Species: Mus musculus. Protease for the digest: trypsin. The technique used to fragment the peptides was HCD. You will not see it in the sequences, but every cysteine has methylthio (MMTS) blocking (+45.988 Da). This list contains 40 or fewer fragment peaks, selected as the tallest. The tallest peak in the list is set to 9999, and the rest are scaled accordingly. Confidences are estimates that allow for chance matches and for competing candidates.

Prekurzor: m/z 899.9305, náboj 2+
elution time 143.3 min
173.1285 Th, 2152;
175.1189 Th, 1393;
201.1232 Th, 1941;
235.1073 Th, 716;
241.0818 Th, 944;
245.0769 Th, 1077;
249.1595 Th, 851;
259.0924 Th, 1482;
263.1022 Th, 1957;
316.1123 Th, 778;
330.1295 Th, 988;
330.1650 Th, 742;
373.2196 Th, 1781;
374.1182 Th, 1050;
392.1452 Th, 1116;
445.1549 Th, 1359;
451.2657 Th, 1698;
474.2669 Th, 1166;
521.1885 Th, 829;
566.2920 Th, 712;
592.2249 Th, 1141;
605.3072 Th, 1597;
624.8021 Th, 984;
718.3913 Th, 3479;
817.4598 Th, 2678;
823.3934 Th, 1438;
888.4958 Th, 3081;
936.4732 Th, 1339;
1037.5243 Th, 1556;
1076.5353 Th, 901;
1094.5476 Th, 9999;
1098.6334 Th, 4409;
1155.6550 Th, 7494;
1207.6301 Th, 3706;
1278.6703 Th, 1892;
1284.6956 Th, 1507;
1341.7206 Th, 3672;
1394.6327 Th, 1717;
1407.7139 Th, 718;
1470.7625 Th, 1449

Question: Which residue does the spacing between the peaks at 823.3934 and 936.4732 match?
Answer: A gap of 113.0798 fits leucine or isoleucine (L/I), residue mass 113.0841.

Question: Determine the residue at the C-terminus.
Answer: R = arginine.

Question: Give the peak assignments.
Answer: 175.12 y1, 451.27 y3, 566.29 y4, 823.39 y6, 936.47 y7, 1037.52 y8, 1094.55 y9, 1207.63 y10, 1278.67 y11, 1407.71 y12, 263.10 b2, 392.15 b3, 521.19 b4, 592.22 b5, 1076.54 y9-H2O, 235.11 a2, 330.13 int. EEA, 374.12 int. DEE, 445.15 int. DEEA

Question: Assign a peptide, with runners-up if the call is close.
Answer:
#1 FDEEAIGTIQEDYLR [99%]